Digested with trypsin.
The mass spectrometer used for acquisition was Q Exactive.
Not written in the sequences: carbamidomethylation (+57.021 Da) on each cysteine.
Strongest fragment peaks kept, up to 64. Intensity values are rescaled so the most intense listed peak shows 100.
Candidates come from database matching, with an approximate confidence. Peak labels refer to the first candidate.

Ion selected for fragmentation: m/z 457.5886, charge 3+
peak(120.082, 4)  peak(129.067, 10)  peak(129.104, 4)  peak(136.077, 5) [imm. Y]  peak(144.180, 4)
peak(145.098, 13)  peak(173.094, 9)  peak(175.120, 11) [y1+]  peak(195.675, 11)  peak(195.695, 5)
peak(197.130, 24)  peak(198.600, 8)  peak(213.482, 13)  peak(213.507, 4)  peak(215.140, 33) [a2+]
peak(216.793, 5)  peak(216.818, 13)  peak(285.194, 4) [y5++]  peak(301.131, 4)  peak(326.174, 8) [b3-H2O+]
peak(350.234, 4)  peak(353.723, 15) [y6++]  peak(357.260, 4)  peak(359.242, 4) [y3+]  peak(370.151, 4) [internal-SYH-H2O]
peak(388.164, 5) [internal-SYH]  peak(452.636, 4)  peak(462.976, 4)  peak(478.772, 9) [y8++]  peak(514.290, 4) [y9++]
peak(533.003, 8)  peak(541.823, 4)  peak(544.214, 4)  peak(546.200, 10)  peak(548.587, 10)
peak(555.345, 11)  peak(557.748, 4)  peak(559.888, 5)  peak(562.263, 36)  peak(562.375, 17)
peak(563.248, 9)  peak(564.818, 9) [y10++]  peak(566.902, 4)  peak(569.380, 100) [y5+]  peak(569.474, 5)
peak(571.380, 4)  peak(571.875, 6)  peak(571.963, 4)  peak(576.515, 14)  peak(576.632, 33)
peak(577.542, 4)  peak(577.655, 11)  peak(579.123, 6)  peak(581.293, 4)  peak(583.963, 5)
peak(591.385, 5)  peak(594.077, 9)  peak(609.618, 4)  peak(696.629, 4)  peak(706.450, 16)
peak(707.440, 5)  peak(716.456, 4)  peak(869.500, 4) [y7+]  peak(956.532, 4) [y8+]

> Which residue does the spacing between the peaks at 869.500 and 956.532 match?
gap=87.032; residue=serine (S); residue mass=87.032

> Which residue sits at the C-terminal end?
Residue: arginine (R).

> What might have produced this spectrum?
EITASYHPLALR
Confidence in the match: 99%
Other contenders: none found

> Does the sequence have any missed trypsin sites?
Zero.

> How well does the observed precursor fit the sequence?
The m/z calculates to 457.5857, so the error is +6.2 ppm.

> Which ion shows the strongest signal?
m/z 569.380 corresponds to y5+, i.e. the last 5 residues (PLALR), charge 1+.